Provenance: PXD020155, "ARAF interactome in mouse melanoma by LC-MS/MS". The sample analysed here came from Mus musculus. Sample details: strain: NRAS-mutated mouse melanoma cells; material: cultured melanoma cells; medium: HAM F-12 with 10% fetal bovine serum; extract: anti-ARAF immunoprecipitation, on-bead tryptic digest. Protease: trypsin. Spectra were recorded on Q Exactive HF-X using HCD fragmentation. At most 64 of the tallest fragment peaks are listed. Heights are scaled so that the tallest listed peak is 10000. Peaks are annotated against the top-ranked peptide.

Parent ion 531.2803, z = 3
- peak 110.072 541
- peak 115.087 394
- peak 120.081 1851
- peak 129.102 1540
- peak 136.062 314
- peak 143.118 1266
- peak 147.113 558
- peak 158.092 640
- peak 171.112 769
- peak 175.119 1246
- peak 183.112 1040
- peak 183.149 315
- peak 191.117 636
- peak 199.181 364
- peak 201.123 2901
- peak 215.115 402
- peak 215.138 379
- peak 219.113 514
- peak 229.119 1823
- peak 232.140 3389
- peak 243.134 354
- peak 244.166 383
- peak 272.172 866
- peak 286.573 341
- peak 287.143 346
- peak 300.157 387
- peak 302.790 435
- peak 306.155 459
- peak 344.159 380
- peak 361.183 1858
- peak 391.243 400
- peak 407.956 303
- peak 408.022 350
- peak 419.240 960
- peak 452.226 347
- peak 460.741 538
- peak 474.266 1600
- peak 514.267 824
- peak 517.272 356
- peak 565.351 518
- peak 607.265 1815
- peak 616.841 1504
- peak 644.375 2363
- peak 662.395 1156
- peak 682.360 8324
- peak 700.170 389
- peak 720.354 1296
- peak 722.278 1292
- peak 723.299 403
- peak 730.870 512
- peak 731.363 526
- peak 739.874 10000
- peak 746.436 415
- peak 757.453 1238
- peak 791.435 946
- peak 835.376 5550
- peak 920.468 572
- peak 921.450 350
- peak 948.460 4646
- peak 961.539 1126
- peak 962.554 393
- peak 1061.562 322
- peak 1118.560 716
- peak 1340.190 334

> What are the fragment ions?
120.081 (immonium F) | 143.118 (internal IG-CO) | 158.092 (y1-NH3) | 171.112 (internal IG) | 175.119 (y1) | 201.123 (a2) | 215.115 (y2-NH3) | 215.138 (internal LE-CO) | 229.119 (b2) | 232.140 (y2) | 243.134 (internal LE) | 287.143 (b5²⁺) | 300.157 (internal GLE) | 344.159 (y3-NH3) | 361.183 (y3) | 474.266 (y4) | 514.267 (y5-NH3) | 616.841 (y11²⁺) | 644.375 (y6) | 682.360 (y12²⁺) | 720.354 (b6) | 730.870 (y13-H2O²⁺) | 731.363 (y13-NH3²⁺) | 739.874 (y13²⁺) | 757.453 (y7) | 835.376 (b7) | 920.468 (a8) | 948.460 (b8) | 1118.560 (b10)

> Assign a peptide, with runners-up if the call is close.
IDMGRFDLIGLEGR
How sure: 99%

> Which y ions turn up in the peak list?
y1, y2, y3, y4, y6, y7, y11, y12 and y13.

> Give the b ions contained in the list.
b2, b5, b6, b7, b8 and b10.

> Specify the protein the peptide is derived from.
Snf2-related CREBBP activator protein (Srcap, A0A087WQ44), residues 953 to 966; number of other genes with the same peptide: 1.

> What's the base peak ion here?
The annotation at m/z 739.874 is y13²⁺, which stands for the last 13 residues (DMGRFDLIGLEGR), charge 2+.